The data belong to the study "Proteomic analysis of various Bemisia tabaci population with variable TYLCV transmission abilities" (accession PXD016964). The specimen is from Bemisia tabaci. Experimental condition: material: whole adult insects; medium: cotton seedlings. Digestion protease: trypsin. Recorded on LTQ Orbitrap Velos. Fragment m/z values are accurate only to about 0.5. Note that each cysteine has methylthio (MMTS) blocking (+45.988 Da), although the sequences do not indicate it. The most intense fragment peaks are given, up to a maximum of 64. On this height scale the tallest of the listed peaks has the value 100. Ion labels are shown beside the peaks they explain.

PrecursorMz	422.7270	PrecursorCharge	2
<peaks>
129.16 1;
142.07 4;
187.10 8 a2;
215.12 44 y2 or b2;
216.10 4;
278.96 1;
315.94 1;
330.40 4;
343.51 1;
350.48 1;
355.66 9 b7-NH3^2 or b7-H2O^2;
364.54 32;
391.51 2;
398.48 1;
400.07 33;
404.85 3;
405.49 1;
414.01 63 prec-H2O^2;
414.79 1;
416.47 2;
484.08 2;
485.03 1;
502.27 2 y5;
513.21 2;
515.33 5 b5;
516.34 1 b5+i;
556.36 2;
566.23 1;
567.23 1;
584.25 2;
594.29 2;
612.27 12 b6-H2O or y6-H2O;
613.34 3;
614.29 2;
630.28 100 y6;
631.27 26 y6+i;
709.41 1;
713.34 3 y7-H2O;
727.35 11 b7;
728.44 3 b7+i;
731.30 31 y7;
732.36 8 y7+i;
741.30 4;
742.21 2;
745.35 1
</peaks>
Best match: ITKGDDPV - strong, 90%
Mods: none
Precursor error: +6.7 ppm
Cleavages seen: 5 of 7
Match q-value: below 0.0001
Source protein: 40S ribosomal protein S25 (BEMITA_LOCUS8289, A0A9P0ADI6)
Position in protein: 111-118
Observed mass: 843.439 Da